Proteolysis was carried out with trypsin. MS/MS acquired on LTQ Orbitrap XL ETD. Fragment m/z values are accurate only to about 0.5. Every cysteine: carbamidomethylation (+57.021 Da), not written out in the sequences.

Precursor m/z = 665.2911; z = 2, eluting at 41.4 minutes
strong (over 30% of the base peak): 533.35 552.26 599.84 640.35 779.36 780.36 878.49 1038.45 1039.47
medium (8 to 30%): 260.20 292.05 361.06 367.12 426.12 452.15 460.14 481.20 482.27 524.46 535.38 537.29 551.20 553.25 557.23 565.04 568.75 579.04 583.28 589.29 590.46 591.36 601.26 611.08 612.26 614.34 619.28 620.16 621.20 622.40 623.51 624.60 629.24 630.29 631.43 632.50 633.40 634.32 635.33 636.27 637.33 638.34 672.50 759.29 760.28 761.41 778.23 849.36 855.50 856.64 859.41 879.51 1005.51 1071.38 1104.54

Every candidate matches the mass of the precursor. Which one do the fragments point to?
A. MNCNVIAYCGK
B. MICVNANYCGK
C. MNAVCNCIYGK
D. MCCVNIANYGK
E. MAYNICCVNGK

MCCVNIANYGK (D).

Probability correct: 99%
Assignments: {"367.12": "y3", "481.20": "y4", "552.26": "y5", "779.36": "y7", "878.49": "y8", "1038.45": "y9", "599.84": "y10(2+)", "292.05": "b2", "452.15": "b3", "551.20": "b4", "778.23": "b6", "849.36": "b7", "482.27": "y4 isotope", "553.25": "y5 isotope", "780.36": "y7 isotope", "879.51": "y8 isotope", "1039.47": "y9 isotope"}